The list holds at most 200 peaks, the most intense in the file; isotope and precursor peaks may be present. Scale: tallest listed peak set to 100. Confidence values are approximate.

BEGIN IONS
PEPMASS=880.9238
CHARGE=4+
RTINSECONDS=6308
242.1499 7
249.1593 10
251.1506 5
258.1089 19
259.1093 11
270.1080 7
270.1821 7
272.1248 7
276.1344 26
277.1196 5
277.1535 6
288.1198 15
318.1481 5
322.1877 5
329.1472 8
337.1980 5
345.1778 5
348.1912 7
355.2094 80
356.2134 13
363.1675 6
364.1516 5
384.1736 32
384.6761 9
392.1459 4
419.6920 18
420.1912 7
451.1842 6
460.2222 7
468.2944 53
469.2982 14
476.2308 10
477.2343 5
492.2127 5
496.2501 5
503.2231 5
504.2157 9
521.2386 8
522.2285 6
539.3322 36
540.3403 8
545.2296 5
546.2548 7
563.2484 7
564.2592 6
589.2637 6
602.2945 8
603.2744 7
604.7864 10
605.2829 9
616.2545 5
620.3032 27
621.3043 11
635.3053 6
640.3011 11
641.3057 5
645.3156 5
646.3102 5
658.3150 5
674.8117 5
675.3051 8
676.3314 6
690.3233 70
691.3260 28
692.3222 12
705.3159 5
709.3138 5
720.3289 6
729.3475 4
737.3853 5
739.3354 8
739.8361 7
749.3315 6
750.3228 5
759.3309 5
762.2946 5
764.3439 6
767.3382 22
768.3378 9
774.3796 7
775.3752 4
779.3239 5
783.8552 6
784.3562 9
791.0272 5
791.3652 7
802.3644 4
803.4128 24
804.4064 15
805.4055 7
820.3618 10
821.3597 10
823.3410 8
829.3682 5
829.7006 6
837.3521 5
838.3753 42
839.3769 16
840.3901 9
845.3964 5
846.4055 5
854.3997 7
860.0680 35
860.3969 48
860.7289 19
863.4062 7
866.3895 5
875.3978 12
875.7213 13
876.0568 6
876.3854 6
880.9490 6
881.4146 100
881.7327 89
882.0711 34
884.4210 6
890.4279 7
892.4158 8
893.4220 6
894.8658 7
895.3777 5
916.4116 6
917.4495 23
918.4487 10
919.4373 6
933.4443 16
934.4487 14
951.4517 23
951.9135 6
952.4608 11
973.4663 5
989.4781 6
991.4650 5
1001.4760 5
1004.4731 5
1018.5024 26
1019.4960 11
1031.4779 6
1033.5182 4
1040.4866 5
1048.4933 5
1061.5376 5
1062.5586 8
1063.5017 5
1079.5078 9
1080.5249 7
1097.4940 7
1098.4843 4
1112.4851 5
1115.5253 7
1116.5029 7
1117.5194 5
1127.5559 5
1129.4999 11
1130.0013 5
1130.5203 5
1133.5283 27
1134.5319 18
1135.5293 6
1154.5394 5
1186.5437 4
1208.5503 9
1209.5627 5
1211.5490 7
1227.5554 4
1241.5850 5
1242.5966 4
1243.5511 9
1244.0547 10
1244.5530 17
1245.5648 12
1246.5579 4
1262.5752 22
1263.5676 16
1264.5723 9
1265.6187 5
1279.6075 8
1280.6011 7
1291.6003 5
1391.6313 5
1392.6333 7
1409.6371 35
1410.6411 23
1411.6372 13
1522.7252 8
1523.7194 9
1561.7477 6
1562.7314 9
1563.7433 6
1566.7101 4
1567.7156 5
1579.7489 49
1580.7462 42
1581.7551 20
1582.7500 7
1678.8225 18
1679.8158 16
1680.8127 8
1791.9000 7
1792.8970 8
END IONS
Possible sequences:
1. FQSSAVM[Oxidation]ALQEASEAYLVGLFEDTNLC[Trioxidation]AIHAK - 0.90
Molecular formula: C153H238N38O53S2
Backbone bonds with an ion: 25 of 31
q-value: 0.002
Protein: Histone H3.2 (H3C15, Q71DI3)
Location: 85-116
Explained peaks:
  242.1499 LQ internal
  249.1593 YL-CO internal
  251.1506 IH internal
  258.1089 QE internal
  259.1093 FE-H2O internal
  270.1080 EAS-H2O internal
  270.1821 LVG internal
  276.1344 b2
  277.1196 FE internal
  277.1535 YL internal
  288.1198 EAS internal
  318.1481 AVM[Oxidation] internal
  322.1877 AIH internal
  329.1472 QEA internal
  337.1980 y3-H2O
  345.1778 SSAV internal
  348.1912 AYL internal
  355.2094 y3
  356.2134 y3 isotope
  363.1675 b3
  364.1516 EAY internal
  392.1459 FED internal
  451.1842 SEAY internal
  460.2222 M[Oxidation]ALQ internal
  468.2944 y4
  469.2982 y4 isotope
  477.2343 EAYL internal
  503.2231 b5-H2O
  504.2157 b5-NH3
  521.2386 b5
  539.3322 y5
  540.3403 y5 isotope
  602.2945 b6-H2O
  603.2744 b6-NH3
  620.3032 b6
  621.3043 b6 isotope
  690.3233 y6
  691.3260 y6 isotope
  705.3159 y12++
  749.3315 b7-H2O
  750.3228 b7-NH3
  767.3382 b7
  768.3378 b7 isotope
  774.3796 b8-CH4SO
  803.4128 y7
  820.3618 b8-H2O
  821.3597 b8-H2O isotope
  838.3753 b8
  839.3769 b8 isotope
  917.4495 y8
  918.4487 y8 isotope
  933.4443 b9-H2O
  934.4487 b9-H2O isotope
  951.4517 b9
  952.4608 b9 isotope
  1001.4760 y9-NH3
  1018.5024 y9
  1079.5078 b10
  1115.5253 y10-H2O
  1116.5029 y10-NH3
  1133.5283 y10
  1134.5319 y10 isotope
  1135.5293 y10 2nd isotope
  1208.5503 b11
  1209.5627 b11 isotope
  1244.5530 y11-H2O
  1245.5648 y11-H2O isotope
  1246.5579 y11-H2O 2nd isotope
  1262.5752 y11
  1263.5676 y11 isotope
  1264.5723 y11 2nd isotope
  1279.6075 b12
  1280.6011 b12 isotope
  1391.6313 y12-H2O
  1392.6333 y12-NH3
  1409.6371 y12
  1410.6411 y12 isotope
  1411.6372 y12 2nd isotope
  1522.7252 y13
  1523.7194 y13 isotope
  1561.7477 y14-H2O
  1562.7314 y14-NH3
  1563.7433 y14-NH3 isotope
  1566.7101 b15
  1567.7156 b15 isotope
  1579.7489 y14
  1580.7462 y14 isotope
  1581.7551 y14 2nd isotope
  1582.7500 y14 3rd isotope
  1678.8225 y15
  1679.8158 y15 isotope
  1680.8127 y15 2nd isotope
  1791.9000 y16
  1792.8970 y16 isotope

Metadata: Derived from Homo sapiens. Conditions of this sample: material: anti-Flag immunoprecipitate from whole-cell lysate; extract: Flag affinity pull-down, SDS-PAGE gel bands. The peptides result from digestion with trypsin. The peptide ions were fragmented by HCD; the mass spectrometer was Q Exactive HF.